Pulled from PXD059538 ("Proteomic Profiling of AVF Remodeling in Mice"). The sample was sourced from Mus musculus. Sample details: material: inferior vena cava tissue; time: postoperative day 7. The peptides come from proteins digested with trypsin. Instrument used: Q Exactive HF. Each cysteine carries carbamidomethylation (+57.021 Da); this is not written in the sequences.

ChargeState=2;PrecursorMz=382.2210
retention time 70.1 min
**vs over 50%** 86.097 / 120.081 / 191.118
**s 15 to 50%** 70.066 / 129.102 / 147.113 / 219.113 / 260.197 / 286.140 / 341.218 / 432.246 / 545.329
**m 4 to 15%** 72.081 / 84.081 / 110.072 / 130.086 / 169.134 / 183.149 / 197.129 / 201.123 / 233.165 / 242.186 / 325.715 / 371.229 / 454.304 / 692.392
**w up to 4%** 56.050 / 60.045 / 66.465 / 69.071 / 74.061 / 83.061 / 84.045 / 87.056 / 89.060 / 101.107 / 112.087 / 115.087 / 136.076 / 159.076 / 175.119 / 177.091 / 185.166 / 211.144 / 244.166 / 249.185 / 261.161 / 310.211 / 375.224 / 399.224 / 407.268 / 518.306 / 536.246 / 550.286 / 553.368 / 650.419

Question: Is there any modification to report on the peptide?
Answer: None.

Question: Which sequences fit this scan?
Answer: AFIGDIK [high, 99%]

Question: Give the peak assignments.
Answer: 120.081 = immonium F | 86.097 = immonium L/I | 191.118 = a2 | 260.197 = y2 | 545.329 = y5 | 286.140 = int IGD | 147.113 = y1 | 432.246 = y4 | 219.113 = b2 | 129.102 = y1-H2O | 233.165 = int FI-CO | 84.081 = immonium K-NH3 | 130.086 = y1-NH3 | 692.392 = y6 | 242.186 = y2-H2O | 375.224 = y3 | 399.224 = int IGDI | 261.161 = int FI | 101.107 = immonium K

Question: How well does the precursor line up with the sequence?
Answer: By calculation the m/z is 382.2211, which means an error of -0.2 ppm.

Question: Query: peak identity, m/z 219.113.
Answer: You are looking at b2 at m/z 219.113, which corresponds to the first 2 residues (AF), charge 1+.

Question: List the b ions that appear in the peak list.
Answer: b2.